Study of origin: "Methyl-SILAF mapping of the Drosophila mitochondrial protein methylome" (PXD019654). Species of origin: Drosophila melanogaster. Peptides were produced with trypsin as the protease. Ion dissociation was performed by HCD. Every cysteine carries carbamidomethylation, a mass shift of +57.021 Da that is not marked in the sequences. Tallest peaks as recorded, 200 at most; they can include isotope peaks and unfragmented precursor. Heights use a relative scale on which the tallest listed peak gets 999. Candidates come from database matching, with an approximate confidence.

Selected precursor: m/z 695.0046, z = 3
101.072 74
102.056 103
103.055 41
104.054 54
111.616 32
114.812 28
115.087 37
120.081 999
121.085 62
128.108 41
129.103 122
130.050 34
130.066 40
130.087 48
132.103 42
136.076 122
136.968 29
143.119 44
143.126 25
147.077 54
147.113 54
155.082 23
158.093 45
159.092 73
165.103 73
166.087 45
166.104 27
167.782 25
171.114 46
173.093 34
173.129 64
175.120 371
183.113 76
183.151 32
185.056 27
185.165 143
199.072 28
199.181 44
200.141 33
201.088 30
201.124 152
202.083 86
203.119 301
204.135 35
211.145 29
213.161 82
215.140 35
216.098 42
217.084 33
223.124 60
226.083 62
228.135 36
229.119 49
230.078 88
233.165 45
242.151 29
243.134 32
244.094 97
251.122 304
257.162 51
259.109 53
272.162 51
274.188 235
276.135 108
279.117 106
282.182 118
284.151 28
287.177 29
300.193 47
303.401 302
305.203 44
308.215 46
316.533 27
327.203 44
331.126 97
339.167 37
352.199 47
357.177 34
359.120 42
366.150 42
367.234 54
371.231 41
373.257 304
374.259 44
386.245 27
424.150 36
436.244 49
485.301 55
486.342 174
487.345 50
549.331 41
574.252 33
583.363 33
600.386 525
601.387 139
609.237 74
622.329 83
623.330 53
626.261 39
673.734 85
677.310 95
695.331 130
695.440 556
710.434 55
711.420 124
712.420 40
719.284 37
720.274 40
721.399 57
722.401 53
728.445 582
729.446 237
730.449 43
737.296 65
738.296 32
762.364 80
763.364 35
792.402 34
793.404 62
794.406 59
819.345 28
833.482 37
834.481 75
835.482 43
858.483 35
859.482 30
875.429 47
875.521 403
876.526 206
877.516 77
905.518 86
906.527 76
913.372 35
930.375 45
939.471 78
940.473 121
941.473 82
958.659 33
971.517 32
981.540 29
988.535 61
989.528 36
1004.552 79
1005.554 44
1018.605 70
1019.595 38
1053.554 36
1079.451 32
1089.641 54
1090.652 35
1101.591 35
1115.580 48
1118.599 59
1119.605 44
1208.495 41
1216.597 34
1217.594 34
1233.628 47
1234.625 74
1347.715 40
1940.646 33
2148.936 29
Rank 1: FMSNEQLDNEFQNLVVR
Posterior probability: 99%
Other possibilities: none
Modifications: none
Molecular formula: C90H139N25O30S
Calculated mass: 2081.9840 Da
Error: +3.8 ppm
Explained intensity: 55%
Bond coverage: 14 of 16
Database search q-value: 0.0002
Source protein: GH07821p (mRpS22, Q9VAY9)
Residues: 78-94
Organism: Drosophila melanogaster
Measured neutral mass: 2081.992 Da
Matched peaks:
101.072 immonium Q
102.056 immonium E
104.054 immonium M
120.081 immonium F
121.085 immonium F 13C
158.093 y1-NH3
175.120 y1
185.165 internal LV-CO
200.141 internal NL-CO
201.124 internal LD-CO
202.083 internal SN
213.161 internal LV
216.098 internal NE-CO
226.083 internal NE-H2O
228.135 internal NL
229.119 internal LD
230.078 internal DN
242.151 internal QL
244.094 internal NE
251.122 a2
257.162 y2-NH3
274.188 y2
276.135 internal FQ
279.117 b2
327.203 internal NLV
331.126 internal SNE
357.177 internal QLD
359.120 internal DNE
366.150 b3
373.257 y3
374.259 y3 13C
486.342 y4
487.345 y4 13C
583.363 y5-NH3
600.386 y5
601.387 y5 13C
609.237 b5
711.420 y6-NH3
712.420 y6-NH3 13C
719.284 b6-H2O
720.274 b6-NH3
728.445 y6
729.446 y6 13C
730.449 y6 13C2
737.296 b6
738.296 b6 13C
793.404 y13-H2O^2+
858.483 y7-NH3
859.482 y7-NH3 13C
875.521 y7
876.526 y7 13C
1004.552 y8
1005.554 y8 13C
1079.451 b9
1118.599 y9
1119.605 y9 13C
1208.495 b10
1216.597 y10-NH3
1217.594 y10-NH3 13C
1233.628 y10